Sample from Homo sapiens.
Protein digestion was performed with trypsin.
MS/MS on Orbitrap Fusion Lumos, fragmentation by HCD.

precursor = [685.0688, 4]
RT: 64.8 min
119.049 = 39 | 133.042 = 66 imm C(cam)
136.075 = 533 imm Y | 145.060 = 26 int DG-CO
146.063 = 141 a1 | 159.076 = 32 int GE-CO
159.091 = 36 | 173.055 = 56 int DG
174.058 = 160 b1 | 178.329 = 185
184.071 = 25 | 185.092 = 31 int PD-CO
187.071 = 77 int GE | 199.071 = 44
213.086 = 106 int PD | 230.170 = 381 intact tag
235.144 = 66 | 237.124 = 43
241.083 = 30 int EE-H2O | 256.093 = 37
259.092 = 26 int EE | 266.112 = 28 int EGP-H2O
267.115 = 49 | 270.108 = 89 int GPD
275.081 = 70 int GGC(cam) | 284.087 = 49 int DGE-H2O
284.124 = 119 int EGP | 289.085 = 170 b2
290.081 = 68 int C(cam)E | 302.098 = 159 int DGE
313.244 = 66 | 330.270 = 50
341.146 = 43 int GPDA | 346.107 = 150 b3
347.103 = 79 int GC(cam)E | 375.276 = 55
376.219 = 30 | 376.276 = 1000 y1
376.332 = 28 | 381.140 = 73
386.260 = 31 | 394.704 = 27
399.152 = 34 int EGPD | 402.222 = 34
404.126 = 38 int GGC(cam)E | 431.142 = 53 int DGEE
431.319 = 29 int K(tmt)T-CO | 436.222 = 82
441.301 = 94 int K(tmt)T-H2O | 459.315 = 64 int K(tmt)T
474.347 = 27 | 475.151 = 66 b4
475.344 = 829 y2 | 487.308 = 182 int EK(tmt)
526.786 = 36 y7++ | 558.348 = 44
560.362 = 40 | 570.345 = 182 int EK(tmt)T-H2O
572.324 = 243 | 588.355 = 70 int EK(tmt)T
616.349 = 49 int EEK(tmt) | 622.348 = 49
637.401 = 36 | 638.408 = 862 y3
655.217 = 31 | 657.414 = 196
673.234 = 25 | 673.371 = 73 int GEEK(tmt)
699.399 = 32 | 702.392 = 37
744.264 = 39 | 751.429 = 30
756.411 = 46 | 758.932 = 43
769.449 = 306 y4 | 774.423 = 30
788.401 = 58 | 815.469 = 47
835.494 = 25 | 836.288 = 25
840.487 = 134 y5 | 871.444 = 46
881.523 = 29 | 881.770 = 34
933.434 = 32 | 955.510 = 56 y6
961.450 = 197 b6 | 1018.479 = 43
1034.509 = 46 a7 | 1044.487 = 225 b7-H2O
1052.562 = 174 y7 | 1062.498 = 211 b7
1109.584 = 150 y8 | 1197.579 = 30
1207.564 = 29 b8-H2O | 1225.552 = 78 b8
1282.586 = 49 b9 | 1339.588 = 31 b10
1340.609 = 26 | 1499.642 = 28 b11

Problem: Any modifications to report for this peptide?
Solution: Yes. The peptide carries the following: acetylation on the N-terminus, a TMT 6/10/11-plex tag on K6, carbamidomethylation on C11 and a TMT 6/10/11-plex tag on K20.

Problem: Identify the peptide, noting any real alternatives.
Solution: (ac)-MDGEEK(tmt)TYGGC(cam)EGPDAMYVK(tmt) [0.99]